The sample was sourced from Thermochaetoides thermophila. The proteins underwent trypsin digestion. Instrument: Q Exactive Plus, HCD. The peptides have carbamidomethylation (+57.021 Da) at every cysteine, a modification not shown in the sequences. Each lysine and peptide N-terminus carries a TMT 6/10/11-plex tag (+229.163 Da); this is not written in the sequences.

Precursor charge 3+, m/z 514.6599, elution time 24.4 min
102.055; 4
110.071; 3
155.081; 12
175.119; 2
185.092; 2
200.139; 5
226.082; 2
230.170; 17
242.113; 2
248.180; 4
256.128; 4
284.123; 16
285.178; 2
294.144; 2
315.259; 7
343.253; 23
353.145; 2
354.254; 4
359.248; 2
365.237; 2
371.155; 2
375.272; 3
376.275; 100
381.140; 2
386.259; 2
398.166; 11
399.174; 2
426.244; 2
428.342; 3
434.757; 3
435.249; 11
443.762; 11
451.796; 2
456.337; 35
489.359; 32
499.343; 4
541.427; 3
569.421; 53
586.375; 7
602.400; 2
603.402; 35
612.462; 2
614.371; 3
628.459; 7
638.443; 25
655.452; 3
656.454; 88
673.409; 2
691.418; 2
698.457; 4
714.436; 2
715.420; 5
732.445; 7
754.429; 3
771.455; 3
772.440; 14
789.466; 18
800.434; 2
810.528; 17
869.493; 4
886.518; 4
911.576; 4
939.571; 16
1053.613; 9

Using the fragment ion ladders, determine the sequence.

With m/z 514.6599 and charge 3+, the precursor has a neutral mass of 1540.958 Da.

y ladder (C-terminus first), start = water + proton (19.018):
y1 376.275: +357.257 = K(+229.16)
y2 489.359: +113.084 = L/I
y3 603.402: +114.043 = N
y4 732.445: +129.043 = E
y5 789.466: +57.021 = G
y6 886.518: +97.052 = P
The last y ion falls 655.45 short of MH+, which corresponds to unidentified residues

For the b series, read from the N-terminus and start from a proton (1.007):
b1 343.253: +342.246 = L/I with the terminal +229.16
b2 456.337: +113.084 = L/I
b3 569.421: +113.084 = L/I
b4 656.454: +87.033 = S
b6 810.528: +154.074 = a gap consistent with G + P
b7 939.571: +129.043 = E
b8 1053.613: +114.042 = N
MH+ - H2O - last b ion: 470.34 = a gap consistent with K(+229.16) + L/I

IILSPGENIK is the matched peptide, and its calculated mass is 1540.959 Da. The masses do not tell L from I, so that choice is not read from the ladders.

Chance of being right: 99%
Peak assignments: E immonium 102.055 | int PG 155.081 | int SP 185.092 | tag ion 230.170 | int SPG 242.113 | int PGE 284.123 | a1 315.259 | b1 343.253 | y1-NH3 359.248 | int SPGE 371.155 | y1 376.275 | int PGEN 398.166 | a2 428.342 | y6-H2O++ 434.757 | y6-NH3++ 435.249 | y6++ 443.762 | b2 456.337 | y2 489.359 | a3 541.427 | b3 569.421 | y3-NH3 586.375 | y3 603.402 | a4 628.459 | b4-H2O 638.443 | b4 656.454 | y4-H2O 714.436 | y4-NH3 715.420 | y4 732.445 | y5-H2O 771.455 | y5-NH3 772.440 | y5 789.466 | b6 810.528 | y6-NH3 869.493 | y6 886.518 | a7 911.576 | b7 939.571 | b8 1053.613